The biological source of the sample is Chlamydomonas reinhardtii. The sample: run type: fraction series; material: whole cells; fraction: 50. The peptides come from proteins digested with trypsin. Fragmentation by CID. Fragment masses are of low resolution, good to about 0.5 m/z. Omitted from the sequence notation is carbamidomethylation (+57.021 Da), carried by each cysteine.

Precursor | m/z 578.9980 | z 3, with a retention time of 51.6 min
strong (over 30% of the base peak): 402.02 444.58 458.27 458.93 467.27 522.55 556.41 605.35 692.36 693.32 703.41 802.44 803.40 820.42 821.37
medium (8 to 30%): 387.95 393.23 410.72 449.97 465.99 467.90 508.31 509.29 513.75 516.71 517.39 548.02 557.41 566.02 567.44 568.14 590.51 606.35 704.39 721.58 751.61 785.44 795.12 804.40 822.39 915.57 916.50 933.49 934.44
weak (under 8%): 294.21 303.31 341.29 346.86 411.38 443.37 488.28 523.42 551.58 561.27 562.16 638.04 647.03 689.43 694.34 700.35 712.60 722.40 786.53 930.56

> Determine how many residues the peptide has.
The peptide is 15 residues long.

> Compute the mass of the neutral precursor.
By the relation M = (m/z − 1.00728) × 3, M is 1733.972 Da.

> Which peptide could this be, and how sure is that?
SKNILFVIQSPDVFK
How sure: 0.99

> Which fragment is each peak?
294.21 y2, 303.31 y5^2, 346.86 y6^2, 393.23 y3, 402.02 b7^2, 410.72 y7^2, 443.37 b4, 458.27 b8^2, 467.27 y8^2, 508.31 y4, 509.29 y4+i, 516.71 y9^2, 522.55 b9^2, 556.41 b5, 566.02 b10^2, 590.51 y10^2, 605.35 y5, 606.35 y5+i, 638.04 y11-H2O^2, 647.03 y11^2, 692.36 y6, 693.32 y6+i, 703.41 b6 or y12^2, 721.58 b13^2, 751.61 y13-H2O^2, 795.12 b14^2, 802.44 b7, 803.40 b7+i, 820.42 y7, 821.37 y7+i, 915.57 b8, 916.50 b8+i, 933.49 y8, 934.44 y8+i

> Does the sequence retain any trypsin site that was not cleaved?
1, on the C-terminal side of K2.

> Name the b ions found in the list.
b4, b5, b7, b8, b9, b10, b13 and b14.

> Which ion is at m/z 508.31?
m/z 508.31 represents y4, namely the last 4 residues (DVFK), charge 1+.